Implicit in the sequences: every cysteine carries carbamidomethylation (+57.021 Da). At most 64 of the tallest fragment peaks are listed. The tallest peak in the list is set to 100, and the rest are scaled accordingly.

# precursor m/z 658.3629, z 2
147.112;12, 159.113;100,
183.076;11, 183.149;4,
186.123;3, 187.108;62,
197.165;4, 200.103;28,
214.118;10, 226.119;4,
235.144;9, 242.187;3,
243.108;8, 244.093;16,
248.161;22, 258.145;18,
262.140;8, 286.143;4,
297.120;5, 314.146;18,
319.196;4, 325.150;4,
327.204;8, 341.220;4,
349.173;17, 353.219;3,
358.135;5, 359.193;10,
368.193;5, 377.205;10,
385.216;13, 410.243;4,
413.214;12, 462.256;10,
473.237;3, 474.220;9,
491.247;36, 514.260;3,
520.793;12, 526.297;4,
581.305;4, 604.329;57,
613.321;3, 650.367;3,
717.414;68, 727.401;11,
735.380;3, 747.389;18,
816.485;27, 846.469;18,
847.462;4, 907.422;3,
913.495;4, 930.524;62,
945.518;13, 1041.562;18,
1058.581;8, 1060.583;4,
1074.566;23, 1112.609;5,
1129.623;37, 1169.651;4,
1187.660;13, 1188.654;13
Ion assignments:
147.112 → y1 +K
248.161 → y2 +T
377.205 → y3 +E
491.247 → y4 +N
604.329 → y5 +L
717.414 → y6 +I
816.485 → y7 +V
930.524 → y8 +N
1058.581 → y9 +Q
1129.623 → y10 +A
187.108 → b2 +SV
258.145 → b3 +A
359.193 → y3-18
473.237 → y4-18
474.220 → y4-17
913.495 → y8-17
1041.562 → y9-17
520.793 → y9-18^2+
368.193 → b4-18
581.305 → b6-18
159.113 → a2
186.123 → NV-28 internal
200.103 → AQ internal
214.118 → NV internal
243.108 → QN internal
244.093 → NE internal
314.146 → AQN internal
327.204 → NVI internal
341.220 → ILN internal
413.214 → VAQN internal
Best candidate: SVAQNVILNETK
Confidence: confident, 99%
Lower-ranked matches: none
Modified residues: none; Elemental formula: C56H98N16O20; Share of listed intensity explained: 73%; Source protein: Major outer membrane protein (Bd0427, Q6MQN4); Residues: 287-298; Protein's organism: Bdellovibrio bacteriovorus; Specificity: one end was not made by the enzyme

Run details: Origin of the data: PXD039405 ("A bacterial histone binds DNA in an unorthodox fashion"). Recorded for this sample: organism: Bdellovibrio bacteriovorus; material: cells; extract: whole cell extract; method: Q Exactive, HCD, 120 min gradient. Protease: trypsin. MS/MS fragmentation: HCD.